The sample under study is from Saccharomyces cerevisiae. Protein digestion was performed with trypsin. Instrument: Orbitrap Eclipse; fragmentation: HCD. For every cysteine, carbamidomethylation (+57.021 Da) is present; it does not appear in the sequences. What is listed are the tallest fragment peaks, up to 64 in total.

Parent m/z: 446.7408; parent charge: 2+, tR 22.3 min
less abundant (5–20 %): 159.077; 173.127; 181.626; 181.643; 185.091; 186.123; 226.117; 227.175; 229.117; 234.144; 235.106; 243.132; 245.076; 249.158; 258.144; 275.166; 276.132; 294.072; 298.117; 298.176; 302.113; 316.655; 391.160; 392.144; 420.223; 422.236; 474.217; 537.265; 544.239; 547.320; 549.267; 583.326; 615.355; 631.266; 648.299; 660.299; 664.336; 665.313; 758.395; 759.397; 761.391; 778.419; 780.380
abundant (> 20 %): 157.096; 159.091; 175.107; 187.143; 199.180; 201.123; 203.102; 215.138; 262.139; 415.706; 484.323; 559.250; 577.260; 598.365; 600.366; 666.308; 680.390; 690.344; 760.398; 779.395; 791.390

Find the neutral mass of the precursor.
The expression (m/z − 1.00728) × 2 evaluates to 891.467 Da.

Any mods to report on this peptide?
None.

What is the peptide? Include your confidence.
{"LIEDFQK": "confident, 98%"}

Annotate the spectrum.
275.17  y2
422.24  y3
537.27  y4
666.31  y5
779.40  y6
227.18  b2
258.14  y2-17
648.30  y5-18
761.39  y6-18
199.18  a2
391.16  internal DFQ
392.14  internal EDF

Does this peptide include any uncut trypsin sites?
Zero missed sites.

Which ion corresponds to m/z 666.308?
The m/z 666.308 peak is y5, meaning the last 5 residues (EDFQK), charge 1+.

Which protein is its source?
Peroxisomal membrane protein PEX13 (PEX13, P80667), residues 236 to 242.

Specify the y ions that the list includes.
y2, y3, y4, y5 and y6.